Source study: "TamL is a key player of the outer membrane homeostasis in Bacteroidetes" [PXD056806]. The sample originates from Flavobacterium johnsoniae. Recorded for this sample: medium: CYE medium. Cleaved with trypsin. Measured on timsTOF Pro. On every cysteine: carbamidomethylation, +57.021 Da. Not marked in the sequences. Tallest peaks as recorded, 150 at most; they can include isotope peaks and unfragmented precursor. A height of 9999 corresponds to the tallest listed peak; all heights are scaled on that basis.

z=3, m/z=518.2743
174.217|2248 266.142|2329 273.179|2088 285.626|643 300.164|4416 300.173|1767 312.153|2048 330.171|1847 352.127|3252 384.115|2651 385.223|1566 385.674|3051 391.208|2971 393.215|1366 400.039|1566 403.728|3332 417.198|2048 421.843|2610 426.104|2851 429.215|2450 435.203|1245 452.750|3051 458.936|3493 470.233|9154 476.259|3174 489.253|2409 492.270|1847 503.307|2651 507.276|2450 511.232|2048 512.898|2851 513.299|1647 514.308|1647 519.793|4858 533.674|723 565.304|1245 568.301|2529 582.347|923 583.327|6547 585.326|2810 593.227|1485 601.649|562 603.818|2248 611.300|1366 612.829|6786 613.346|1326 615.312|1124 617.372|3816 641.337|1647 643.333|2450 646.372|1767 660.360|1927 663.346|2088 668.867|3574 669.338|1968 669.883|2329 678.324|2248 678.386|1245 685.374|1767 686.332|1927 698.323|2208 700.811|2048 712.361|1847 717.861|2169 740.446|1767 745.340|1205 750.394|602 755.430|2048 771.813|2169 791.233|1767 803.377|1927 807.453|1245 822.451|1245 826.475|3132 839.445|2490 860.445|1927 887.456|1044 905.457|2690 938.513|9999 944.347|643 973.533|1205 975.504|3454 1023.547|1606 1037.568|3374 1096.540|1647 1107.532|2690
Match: TDLWVNQLLGEHK (secure)
Calculated monoisotopic mass: 1551.8045 Da
Share of listed intensity explained: 24%
Bond coverage: 6 of 12
Source protein: TonB-dependent receptor (Fjoh_0545, A5FMJ2)
Organism: Flavobacterium johnsoniae
Order not fixed by the main ion series: T1-D2, N6-L8, G10-K13
Assignments: b(3)-H2O = 312.153, b(3) = 330.171, y(7)-H2O^2 = 403.728, y(4) = 470.233, y(5)-H2O = 565.304, y(5) = 583.327, y(10)-NH3^2 = 603.818, b(5) = 615.312, y(11)-NH3^2 = 660.360, y(11)^2 = 668.867, y(6)-H2O = 678.386, y(12)-NH3^2 = 717.861, y(8) = 938.513, y(9) = 1037.568